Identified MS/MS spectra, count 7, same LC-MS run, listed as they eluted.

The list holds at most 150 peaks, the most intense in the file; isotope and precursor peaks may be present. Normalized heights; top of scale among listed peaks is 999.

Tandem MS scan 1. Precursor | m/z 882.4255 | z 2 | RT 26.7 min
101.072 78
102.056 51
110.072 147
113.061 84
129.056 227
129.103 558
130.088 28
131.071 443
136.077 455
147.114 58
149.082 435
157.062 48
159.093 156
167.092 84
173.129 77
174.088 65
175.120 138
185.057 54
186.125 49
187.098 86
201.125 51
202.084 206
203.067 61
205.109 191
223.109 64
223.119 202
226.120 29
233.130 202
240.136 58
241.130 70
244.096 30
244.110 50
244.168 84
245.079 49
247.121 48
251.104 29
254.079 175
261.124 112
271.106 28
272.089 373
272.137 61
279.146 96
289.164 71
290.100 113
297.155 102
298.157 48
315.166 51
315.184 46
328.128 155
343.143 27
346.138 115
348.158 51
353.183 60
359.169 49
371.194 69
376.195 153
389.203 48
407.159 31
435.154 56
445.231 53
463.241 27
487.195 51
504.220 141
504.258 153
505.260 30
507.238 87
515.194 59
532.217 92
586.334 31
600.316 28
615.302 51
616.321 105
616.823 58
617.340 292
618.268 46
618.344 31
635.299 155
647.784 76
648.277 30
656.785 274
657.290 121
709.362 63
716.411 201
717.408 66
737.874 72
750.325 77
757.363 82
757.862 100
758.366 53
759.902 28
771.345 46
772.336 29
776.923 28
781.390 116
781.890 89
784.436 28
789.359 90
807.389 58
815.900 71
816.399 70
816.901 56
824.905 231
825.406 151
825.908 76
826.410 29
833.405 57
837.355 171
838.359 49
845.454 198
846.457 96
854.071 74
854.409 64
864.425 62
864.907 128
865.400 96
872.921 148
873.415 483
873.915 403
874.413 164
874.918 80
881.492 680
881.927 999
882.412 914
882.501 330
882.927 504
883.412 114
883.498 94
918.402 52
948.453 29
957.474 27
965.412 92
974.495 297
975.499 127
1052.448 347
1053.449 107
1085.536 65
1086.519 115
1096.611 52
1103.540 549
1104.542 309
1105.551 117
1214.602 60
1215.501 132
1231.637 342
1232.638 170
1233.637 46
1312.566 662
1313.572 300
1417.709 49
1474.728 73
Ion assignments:
ion	m/z
Q immonium	101.07
E immonium	102.06
W immonium	159.09
a_2	174.09
b_2-NH3	185.06
b_2	202.08
int GW	244.11
a_3	261.12
b_3-H2O	271.11
b_3-NH3	272.09
y_2-NH3	272.14
y_2	289.16
int WK	315.18
b_4-H2O	328.13
b_4	346.14
y_3-NH3	359.17
y_3	376.20
a_5	504.22
y_4	504.26
y_4+i	505.26
b_5-NH3	515.19
b_5	532.22
y_5-NH3	600.32
y_10^2	616.32
y_10^2+i	616.82
y_5	617.34
y_5+i	618.34
y_11^2	709.36
y_6	716.41
y_6+i	717.41
y_12^2	737.87
b_7-H2O	771.35
b_7-NH3	772.34
y_13^2	781.39
y_13^2+i	781.89
b_7	789.36
b_14-NH3^2	807.39
b_14^2	815.90
b_14^2+i	816.40
b_14^2+2i	816.90
y_14^2	824.91
y_14^2+i	825.41
y_14^2+2i	825.91
y_14^2+3i	826.41
y_7	845.45
y_7+i	846.46
p-H2O^2	872.92
p-NH3^2	873.42
p-NH3^2+i	873.92
p-NH3^2+2i	874.41
p-NH3^2+3i	874.92
p^2	881.93
b_8	918.40
y_8-NH3	957.47
y_8	974.50
y_8+i	975.50
y_9-H2O	1085.54
y_9-NH3	1086.52
y_9	1103.54
y_9+i	1104.54
y_9+2i	1105.55
y_10-NH3	1214.60
y_10	1231.64
y_10+i	1232.64
y_10+2i	1233.64
y_11	1417.71
y_12	1474.73
Proposed sequence: NSSGWKEEEVLQSRN at M+1
Certainty: 99%
Mods: none
Protein: ETS-related transcription factor Elf-3 (ELF3, P78545)

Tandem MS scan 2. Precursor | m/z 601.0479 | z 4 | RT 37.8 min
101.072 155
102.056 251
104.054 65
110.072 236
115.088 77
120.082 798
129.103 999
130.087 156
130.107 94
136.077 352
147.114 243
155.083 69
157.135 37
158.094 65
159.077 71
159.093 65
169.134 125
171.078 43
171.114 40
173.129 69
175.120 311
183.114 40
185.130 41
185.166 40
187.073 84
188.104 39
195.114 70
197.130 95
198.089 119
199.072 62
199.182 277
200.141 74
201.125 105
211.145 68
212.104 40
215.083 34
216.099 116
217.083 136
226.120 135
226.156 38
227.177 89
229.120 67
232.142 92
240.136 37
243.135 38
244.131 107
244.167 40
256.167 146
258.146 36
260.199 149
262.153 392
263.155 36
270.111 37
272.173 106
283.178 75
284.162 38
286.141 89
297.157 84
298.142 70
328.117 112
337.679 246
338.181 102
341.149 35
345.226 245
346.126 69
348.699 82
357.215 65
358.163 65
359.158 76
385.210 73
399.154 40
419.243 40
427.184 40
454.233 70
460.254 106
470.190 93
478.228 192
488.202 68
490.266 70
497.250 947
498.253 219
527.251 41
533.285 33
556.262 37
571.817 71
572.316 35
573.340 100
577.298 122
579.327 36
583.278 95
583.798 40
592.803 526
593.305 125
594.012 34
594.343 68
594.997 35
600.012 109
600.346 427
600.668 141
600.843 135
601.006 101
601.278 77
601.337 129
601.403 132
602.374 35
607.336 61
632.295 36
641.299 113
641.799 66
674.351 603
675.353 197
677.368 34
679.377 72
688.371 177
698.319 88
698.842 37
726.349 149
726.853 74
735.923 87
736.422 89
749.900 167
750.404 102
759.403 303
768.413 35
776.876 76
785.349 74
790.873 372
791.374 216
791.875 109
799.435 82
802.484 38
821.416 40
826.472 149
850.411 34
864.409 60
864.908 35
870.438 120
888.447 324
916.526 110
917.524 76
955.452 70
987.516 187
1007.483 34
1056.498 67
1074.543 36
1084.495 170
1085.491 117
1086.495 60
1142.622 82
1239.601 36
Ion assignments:
ion	m/z
E immonium	102.06
F immonium	120.08
y_1-NH3	158.09
y_1	175.12
int GAP	226.12
int SLG-H2O	240.14
int SLG	258.15
y_2	262.15
y_2+i	263.16
y_6^2	337.68
y_6^2+i	338.18
int GAPD	341.15
y_4	478.23
b_5	497.25
b_5+i	498.25
y_5	577.30
b_12-H2O^2	632.30
b_12^2	641.30
b_12^2+i	641.80
y_6	674.35
y_6+i	675.35
int PRVDDD	698.32
b_14^2	726.35
b_14^2+i	726.85
b_15^2	790.87
b_15^2+i	791.37
b_15^2+2i	791.88
y_7	821.42
b_16^2	864.41
b_16^2+i	864.91
y_9	1007.48
Proposed sequence: RGAPDPRVDDDSLGEFPVTN(deam)SR
Certainty: 90%
Mods: deamidation on N20
Precursor mass error: +13.3 ppm
Protein: Zinc finger protein ubi-d4 (DPF2, Q92785)

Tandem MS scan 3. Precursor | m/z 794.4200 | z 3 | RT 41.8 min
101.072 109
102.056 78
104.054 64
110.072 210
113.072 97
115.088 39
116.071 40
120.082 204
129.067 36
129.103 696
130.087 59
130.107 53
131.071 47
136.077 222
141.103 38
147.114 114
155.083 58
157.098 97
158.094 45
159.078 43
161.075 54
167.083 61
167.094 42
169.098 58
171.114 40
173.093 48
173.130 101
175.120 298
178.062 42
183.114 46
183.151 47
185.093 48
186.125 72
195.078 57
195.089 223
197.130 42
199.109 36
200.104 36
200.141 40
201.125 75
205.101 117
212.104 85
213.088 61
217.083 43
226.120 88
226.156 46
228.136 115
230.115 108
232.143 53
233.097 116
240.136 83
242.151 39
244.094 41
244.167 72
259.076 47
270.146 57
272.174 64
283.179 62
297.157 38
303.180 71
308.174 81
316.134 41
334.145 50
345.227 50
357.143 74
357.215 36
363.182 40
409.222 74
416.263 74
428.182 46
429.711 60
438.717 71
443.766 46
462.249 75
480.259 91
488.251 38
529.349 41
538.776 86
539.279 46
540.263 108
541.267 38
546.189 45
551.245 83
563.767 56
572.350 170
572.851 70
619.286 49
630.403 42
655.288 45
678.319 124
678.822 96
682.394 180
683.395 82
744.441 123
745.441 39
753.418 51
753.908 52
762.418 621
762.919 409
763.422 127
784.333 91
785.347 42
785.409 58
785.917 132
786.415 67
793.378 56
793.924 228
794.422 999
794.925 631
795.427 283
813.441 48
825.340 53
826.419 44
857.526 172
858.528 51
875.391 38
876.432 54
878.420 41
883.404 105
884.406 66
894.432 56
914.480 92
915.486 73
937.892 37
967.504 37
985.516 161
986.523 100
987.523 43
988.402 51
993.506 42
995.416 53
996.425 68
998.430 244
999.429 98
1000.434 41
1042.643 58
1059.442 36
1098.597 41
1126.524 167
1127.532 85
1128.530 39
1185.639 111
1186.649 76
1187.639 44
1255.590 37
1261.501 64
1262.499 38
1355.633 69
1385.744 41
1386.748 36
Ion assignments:
ion	m/z
M immonium	104.05
H immonium	110.07
y_1-H2O	129.10
y_1-NH3	130.09
y_1-H2O+i	130.11
y_1	147.11
a_2	167.09
b_2	195.09
int TAP	270.15
b_3	308.17
b_4	409.22
b_9-H2O^2	438.72
b_5-H2O	462.25
b_5	480.26
b_10-H2O^2	488.25
b_11-H2O^2	538.78
b_11-H2O^2+i	539.28
y_6	682.39
y_6+i	683.40
y_7	813.44
b_9-H2O	876.43
b_9	894.43
y_8	914.48
y_8+i	915.49
y_9-H2O	967.50
y_9	985.52
y_9+i	986.52
y_9+2i	987.52
b_10	993.51
y_10	1098.60
y_11	1185.64
y_11+i	1186.65
y_13	1385.74
y_13+i	1386.75
Proposed sequence: GHLTAPDTTVTVSIATMPTHSIK at M+3
Certainty: 99%
Mods: none
Protein: Grainyhead-like protein 1 homolog (GRHL1, Q9NZI5)

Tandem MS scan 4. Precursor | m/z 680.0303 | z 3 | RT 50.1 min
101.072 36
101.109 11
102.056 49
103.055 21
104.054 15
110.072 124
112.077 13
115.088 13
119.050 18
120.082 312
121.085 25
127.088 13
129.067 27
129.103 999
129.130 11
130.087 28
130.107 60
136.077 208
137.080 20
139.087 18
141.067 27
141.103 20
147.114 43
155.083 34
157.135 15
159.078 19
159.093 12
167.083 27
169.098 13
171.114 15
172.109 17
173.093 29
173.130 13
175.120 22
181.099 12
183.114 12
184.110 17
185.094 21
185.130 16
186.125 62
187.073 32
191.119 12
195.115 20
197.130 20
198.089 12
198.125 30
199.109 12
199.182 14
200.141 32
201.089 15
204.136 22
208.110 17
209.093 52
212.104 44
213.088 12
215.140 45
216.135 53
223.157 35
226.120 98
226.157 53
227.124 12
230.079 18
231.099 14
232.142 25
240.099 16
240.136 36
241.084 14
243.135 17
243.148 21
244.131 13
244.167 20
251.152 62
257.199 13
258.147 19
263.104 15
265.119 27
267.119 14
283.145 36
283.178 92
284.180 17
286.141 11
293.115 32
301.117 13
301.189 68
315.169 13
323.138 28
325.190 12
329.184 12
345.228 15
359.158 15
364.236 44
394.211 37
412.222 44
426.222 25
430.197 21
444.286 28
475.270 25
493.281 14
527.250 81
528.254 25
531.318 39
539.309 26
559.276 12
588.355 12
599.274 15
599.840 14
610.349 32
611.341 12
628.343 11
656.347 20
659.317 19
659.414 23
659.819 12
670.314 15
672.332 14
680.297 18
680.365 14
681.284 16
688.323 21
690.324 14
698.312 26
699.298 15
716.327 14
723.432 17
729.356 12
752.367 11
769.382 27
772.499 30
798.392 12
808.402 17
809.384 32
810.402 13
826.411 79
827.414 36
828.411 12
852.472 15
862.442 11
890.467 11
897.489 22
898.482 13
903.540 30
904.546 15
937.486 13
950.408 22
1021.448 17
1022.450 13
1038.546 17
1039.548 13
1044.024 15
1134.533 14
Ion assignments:
ion	m/z
a_1	101.11
E immonium	102.06
M immonium	104.05
F immonium	120.08
F immonium+i	121.09
y_1-H2O	129.10
y_1-NH3	130.09
y_1-H2O+i	130.11
y_1	147.11
b_2-H2O	240.14
b_2	258.15
y_4	444.29
y_5	531.32
y_6	659.41
b_6-H2O	670.31
b_6	688.32
y_7	772.50
y_16^2	890.47
y_8	903.54
y_8+i	904.55
b_9	1021.45
b_9+i	1022.45
b_10	1134.53
Proposed sequence: KETDDVFDALMLKSPTVK at M+1
Certainty: 99%
Mods: none
Protein: Grainyhead-like protein 2 homolog (GRHL2, Q6ISB3)

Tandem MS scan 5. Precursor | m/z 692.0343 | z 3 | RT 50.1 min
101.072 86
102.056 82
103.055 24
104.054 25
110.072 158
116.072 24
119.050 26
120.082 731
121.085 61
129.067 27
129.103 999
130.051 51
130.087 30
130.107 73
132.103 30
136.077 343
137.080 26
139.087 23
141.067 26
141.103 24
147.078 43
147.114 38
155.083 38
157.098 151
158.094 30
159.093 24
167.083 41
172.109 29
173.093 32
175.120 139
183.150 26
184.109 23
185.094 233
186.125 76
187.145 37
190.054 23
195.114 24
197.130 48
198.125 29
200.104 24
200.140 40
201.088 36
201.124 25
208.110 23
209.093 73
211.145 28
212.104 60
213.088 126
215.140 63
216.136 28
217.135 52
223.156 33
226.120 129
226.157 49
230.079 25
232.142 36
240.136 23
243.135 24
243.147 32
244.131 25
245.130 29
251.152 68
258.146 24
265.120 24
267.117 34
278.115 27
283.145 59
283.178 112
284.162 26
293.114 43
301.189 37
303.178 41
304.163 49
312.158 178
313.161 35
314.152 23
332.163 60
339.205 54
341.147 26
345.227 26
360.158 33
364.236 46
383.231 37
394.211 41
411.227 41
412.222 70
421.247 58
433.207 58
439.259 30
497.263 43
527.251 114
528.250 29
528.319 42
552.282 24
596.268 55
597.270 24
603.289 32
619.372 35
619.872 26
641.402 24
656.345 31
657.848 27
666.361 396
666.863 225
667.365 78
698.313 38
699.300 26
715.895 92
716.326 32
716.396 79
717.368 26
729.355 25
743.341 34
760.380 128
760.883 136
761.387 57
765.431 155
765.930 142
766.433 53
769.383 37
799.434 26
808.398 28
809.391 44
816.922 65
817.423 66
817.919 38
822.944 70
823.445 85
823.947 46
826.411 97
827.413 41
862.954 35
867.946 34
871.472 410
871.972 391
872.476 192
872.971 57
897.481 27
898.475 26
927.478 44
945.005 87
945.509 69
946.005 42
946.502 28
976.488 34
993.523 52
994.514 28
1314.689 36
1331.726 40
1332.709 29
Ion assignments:
ion	m/z
Q immonium	101.07
E immonium	102.06
F immonium	120.08
F immonium+i	121.09
Y immonium	136.08
Y immonium+i	137.08
a_2	157.10
y_1-NH3	158.09
b_2-H2O	167.08
y_1	175.12
b_2	185.09
int PDV	312.16
int PDV+i	313.16
b_3-H2O	314.15
b_3	332.16
int PLQ	339.21
int FPD	360.16
int PDVV	411.23
y_8^2	497.26
y_9-H2O^2	552.28
y_11-NH3^2	657.85
y_11^2	666.36
y_11^2+i	666.86
y_11^2+2i	667.37
y_12^2	715.90
y_12^2+i	716.40
y_13^2	765.43
y_13^2+i	765.93
y_13^2+2i	766.43
y_14^2	822.94
y_14^2+i	823.45
y_14^2+2i	823.95
y_15-NH3^2	862.95
y_15^2	871.47
y_15^2+i	871.97
y_15^2+2i	872.48
y_15^2+3i	872.97
y_16^2	945.01
y_16^2+i	945.51
y_16^2+2i	946.01
y_16^2+3i	946.50
y_8-NH3	976.49
y_8	993.52
y_11-NH3	1314.69
y_11	1331.73
Proposed sequence: SPFPDVVPLQPEVSSYRR at M+1
Certainty: 90%
Mods: none
Protein: Homeobox protein Hox-C13 (HOXC13, P31276)

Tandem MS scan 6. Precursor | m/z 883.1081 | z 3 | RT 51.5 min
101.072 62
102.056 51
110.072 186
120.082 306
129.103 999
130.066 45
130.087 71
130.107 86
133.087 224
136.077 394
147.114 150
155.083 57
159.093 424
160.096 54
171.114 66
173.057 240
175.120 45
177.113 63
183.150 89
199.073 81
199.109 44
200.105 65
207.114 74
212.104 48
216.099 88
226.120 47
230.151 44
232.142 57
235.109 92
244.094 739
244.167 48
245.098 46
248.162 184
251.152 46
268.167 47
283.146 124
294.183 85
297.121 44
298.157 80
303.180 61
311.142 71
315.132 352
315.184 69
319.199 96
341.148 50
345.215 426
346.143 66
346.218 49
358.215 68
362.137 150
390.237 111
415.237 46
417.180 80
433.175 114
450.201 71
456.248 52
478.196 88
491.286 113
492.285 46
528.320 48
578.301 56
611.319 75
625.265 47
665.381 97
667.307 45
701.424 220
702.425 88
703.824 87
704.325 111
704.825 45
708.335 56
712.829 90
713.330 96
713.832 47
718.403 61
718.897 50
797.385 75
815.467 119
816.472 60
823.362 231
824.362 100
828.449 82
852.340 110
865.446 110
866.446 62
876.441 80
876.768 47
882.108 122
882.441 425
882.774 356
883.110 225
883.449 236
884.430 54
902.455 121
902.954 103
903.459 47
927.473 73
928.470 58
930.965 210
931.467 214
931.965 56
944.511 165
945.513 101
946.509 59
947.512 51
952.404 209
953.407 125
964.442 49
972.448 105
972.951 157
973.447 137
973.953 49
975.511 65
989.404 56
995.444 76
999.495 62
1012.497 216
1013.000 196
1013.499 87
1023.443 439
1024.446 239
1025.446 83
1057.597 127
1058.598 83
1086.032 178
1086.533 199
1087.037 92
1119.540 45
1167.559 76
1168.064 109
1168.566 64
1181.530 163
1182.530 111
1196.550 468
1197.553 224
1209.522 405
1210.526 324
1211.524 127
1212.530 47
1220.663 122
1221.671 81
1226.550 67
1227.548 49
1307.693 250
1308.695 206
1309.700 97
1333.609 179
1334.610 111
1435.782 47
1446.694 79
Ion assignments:
ion	m/z
E immonium	102.06
y_1-H2O	129.10
y_1-NH3	130.09
y_1-H2O+i	130.11
Y immonium	136.08
y_1	147.11
W immonium	159.09
W immonium+i	160.10
y_2-H2O	230.15
y_2	248.16
y_3	319.20
int ENP	341.15
y_4	390.24
y_5	491.29
int KSYL	492.29
y_7	701.42
y_7+i	702.43
b_12-H2O^2	703.82
b_12-H2O^2+i	704.33
b_12-H2O^2+2i	704.83
b_6	708.34
b_12^2	712.83
b_12^2+i	713.33
b_12^2+2i	713.83
y_13^2	718.40
y_8	815.47
y_8+i	816.47
b_7	823.36
b_7+i	824.36
p^3	882.11
p^3+i	882.44
p^3+2i	882.77
p^3+3i	883.11
y_9	944.51
y_9+i	945.51
y_9+2i	946.51
y_9+3i	947.51
b_8	952.40
b_8+i	953.41
b_16^2	972.45
b_16^2+i	972.95
b_16^2+2i	973.45
b_16^2+3i	973.95
a_9	995.44
b_9	1023.44
b_9+i	1024.45
b_9+2i	1025.45
y_10	1057.60
y_10+i	1058.60
a_10	1181.53
a_10+i	1182.53
b_10	1209.52
b_10+i	1210.53
b_10+2i	1211.52
b_10+3i	1212.53
y_11	1220.66
y_11+i	1221.67
y_12	1307.69
y_12+i	1308.70
y_12+2i	1309.70
y_13	1435.78
Proposed sequence: RAYTSEDEAWKSYLENPLTAATK at M+3
Certainty: 99%
Mods: none
Protein: Grainyhead-like protein 2 homolog (GRHL2, Q6ISB3)

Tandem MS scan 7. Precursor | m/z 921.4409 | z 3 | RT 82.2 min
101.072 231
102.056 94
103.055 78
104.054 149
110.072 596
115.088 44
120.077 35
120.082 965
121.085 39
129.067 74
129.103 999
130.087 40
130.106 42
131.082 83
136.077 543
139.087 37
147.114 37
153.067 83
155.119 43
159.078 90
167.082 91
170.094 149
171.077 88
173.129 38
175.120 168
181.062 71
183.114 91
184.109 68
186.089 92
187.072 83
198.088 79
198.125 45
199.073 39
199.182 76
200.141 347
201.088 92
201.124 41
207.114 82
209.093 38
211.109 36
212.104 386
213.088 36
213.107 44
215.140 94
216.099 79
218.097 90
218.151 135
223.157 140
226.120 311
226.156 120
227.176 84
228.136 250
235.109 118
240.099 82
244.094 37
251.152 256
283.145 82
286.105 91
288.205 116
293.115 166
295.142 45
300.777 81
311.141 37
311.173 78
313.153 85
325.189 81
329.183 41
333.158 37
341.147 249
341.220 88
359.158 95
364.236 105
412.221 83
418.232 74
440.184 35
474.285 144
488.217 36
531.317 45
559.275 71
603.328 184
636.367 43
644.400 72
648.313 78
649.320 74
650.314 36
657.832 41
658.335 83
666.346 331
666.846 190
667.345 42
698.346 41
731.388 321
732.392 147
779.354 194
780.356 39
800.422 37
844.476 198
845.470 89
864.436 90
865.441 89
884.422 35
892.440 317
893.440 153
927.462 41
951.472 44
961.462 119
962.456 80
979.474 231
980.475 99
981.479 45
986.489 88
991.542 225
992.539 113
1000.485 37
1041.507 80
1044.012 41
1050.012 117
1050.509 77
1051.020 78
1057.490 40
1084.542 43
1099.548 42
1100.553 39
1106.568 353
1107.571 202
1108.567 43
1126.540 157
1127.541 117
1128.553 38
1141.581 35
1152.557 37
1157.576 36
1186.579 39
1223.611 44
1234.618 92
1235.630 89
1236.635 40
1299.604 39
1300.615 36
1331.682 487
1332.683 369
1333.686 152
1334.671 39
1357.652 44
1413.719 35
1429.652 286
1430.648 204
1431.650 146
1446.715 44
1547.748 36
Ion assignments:
ion	m/z
Q immonium	101.07
E immonium	102.06
M immonium	104.05
F immonium	120.08
F immonium+i	121.09
y_1	175.12
b_2-H2O	212.10
b_2-NH3	213.09
b_2-H2O+i	213.11
y_2	288.21
int DPQ	341.15
y_3	474.29
int PQDF	488.22
y_4	603.33
b_5	648.31
b_5+i	649.32
y_10-NH3^2	657.83
y_10-NH3^2+i	658.34
y_10^2	666.35
y_10^2+i	666.85
y_10^2+2i	667.35
y_5	731.39
y_5+i	732.39
b_6	779.35
b_6+i	780.36
y_6	844.48
b_7	892.44
b_7+i	893.44
a_8	951.47
b_8-H2O	961.46
b_8	979.47
b_8+i	980.48
b_8+2i	981.48
y_7	991.54
y_7+i	992.54
y_8	1106.57
y_8+i	1107.57
y_8+2i	1108.57
b_9	1126.54
b_9+i	1127.54
b_9+2i	1128.55
y_9	1234.62
y_9+i	1235.63
y_9+2i	1236.64
y_10	1331.68
y_10+i	1332.68
y_10+2i	1333.69
b_12	1429.65
b_12+i	1430.65
b_12+2i	1431.65
y_11	1446.72
y_12	1547.75
Proposed sequence: TQRDFMLSFSTDPQDFIQEWLR at M+2
Certainty: 99%
Mods: none
Protein: SWI/SNF-related matrix-associated actin-dependent regulator of chromatin subfamily D member 2 (SMARCD2, Q92925)

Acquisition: The sample comes from Homo sapiens. The study identifies chromatin-bound proteins interacting with ARID1A, BRG1 and estrogen receptor alpha in MCF7 breast cancer cells, and with estrogen receptor alpha in ER-positive patient-derived xenografts, using RIME (rapid immunoprecipitation mass spectrometry of endogenous proteins). IgG pull-downs serve as controls, and xenograft samples were quantified by TMT-multiplexed qPLEX-RIME. Experimental condition: treatment: BRG1 immunoprecipitation; extract: chromatin-bound proteins (RIME); method: Q Exactive HF, data-dependent MS2, label-free. Digested with trypsin. Fragmentation technique: HCD.